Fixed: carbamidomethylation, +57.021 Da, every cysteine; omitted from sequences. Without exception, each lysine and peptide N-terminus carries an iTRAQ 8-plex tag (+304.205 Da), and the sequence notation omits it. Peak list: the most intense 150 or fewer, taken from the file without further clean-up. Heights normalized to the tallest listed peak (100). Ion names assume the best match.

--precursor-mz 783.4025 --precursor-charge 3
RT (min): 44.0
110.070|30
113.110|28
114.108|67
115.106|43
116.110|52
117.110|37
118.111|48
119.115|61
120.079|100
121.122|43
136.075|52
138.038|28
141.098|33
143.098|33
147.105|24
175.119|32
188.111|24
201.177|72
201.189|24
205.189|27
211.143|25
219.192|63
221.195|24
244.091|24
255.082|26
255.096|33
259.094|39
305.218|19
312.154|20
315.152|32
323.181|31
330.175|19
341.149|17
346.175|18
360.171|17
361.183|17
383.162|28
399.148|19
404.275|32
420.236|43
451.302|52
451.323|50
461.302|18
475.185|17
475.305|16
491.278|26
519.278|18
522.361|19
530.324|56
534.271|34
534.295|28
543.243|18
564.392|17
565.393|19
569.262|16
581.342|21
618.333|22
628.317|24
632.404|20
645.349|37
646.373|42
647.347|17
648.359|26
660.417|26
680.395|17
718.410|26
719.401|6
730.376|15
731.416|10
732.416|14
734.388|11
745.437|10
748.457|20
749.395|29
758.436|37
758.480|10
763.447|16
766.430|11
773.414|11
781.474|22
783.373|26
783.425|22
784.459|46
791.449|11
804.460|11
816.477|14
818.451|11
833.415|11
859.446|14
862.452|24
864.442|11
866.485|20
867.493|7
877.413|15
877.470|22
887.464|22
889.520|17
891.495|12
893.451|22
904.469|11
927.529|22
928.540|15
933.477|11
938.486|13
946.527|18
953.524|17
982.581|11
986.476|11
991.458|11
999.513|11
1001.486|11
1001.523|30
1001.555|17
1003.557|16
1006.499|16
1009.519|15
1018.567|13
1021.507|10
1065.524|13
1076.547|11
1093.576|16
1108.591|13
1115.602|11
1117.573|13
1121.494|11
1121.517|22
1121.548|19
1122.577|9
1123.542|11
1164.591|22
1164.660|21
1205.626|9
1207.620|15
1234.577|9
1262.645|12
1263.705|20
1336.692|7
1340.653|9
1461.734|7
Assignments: 175.119 y1 +R, 530.324 y4 +EII, 645.349 y5 +N[Deamidated], 323.181 y5(2+), 758.436 y6 +I, 887.464 y7 +E, 1001.523 y8 +N, 420.236 b1 +D, 534.271 b2 +N, 877.470 b5 +ITE, 1006.499 b6 +E, 1121.517 b7 +D, 1461.734 b10 +LLN, 628.317 y5-NH3, 859.446 b5-H2O, 113.110 tag reporter, 114.108 tag reporter, 115.106 tag reporter, 116.110 tag reporter, 117.110 tag reporter, 118.111 tag reporter, 119.115 tag reporter, 121.122 tag reporter
Ranked matches:
  DNITEEDLLNEIN[Deamidated]EIIR: probable, 90%
Chemical formula: C93[13C]7H166N25[15N]O38
Backbone bonds with an ion: 11 of 16
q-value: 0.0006
Species: Arachis hypogaea
Observed mass: 2347.186 Da

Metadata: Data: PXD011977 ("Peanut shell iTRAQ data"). The sample derives from Arachis hypogaea. Recorded for this sample: run type: fraction series; material: shell; extract: high-pH reversed-phase peptide fraction; itraq channels: mixed treatment conditions. Protease: trypsin. Acquired on TripleTOF 5600.